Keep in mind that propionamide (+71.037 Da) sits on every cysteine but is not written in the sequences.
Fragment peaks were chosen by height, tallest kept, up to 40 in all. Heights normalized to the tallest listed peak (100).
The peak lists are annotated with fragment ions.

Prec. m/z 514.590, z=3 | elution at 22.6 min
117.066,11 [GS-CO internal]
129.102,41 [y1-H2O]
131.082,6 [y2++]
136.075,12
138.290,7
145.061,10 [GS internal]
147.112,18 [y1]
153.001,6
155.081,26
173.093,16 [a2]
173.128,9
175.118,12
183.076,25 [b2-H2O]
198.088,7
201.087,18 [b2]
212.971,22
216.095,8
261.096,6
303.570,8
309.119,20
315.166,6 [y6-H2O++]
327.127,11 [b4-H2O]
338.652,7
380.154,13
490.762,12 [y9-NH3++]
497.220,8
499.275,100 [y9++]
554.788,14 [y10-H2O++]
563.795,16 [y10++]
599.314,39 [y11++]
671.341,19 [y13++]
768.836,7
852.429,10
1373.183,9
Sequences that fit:
* EAGSAEPRPELSGNK [good, 90%]
Chemical formula: C63H104N20O25; Calculated mass: 1540.7481 Da; Explained intensity: 65%; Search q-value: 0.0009; Organism: Bos taurus; Residues whose order the peaks leave open: E1-A2, G3-S4, P7-G13

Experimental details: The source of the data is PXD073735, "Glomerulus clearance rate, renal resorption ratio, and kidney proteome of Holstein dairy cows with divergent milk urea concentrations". Source organism: Bos taurus. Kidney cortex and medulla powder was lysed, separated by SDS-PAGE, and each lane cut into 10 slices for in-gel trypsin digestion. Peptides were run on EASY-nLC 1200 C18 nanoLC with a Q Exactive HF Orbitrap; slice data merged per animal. Conditions of this sample: strain: German Holstein; material: kidney cortex and medulla; medium: total mixed ration, 15% crude protein. The digest was prepared with trypsin. Run on Q Exactive HF.